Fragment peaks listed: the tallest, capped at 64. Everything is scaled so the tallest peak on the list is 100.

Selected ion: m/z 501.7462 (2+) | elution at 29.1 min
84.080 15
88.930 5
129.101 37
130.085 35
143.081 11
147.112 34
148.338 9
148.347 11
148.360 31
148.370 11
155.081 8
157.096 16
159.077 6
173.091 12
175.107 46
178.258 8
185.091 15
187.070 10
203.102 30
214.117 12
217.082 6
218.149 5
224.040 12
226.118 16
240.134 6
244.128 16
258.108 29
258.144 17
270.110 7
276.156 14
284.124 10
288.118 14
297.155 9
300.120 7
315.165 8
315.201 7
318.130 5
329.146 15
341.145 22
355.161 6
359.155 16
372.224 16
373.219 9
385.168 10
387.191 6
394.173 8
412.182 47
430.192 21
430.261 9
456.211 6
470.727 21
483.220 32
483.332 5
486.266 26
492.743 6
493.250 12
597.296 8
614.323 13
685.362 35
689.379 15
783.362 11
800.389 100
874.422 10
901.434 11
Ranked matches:
#1 TTDAQNGPAK, 99%
Modified residues: none
Molecular formula: C40H67N13O17
Calculated mass: 1001.4778 Da
Mass error: +0.1 ppm
Matched intensity: 48%
Precursor neutral mass: 1001.478 Da
Fragment annotation: 147.112 = y1 | 218.149 = y2 | 315.201 = y3 | 372.224 = y4 | 486.266 = y5 | 614.323 = y6 | 685.362 = y7 | 800.389 = y8 | 901.434 = y9 | 203.102 = b2 | 318.130 = b3 | 129.101 = y1-H2O | 130.085 = y1-NH3 | 597.296 = y6-NH3 | 783.362 = y8-NH3 | 185.091 = b2-H2O | 300.120 = b3-H2O | 175.107 = a2 | 492.743 = parent-H2O²⁺ | 226.118 = GPA internal | 270.110 = TDA-H2O internal | 288.118 = TDA internal | 84.080 = immonium K-NH3

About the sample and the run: Experimental condition: organism: Saccharomyces cerevisiae. The peptides result from digestion with trypsin. Dissociation method: HCD.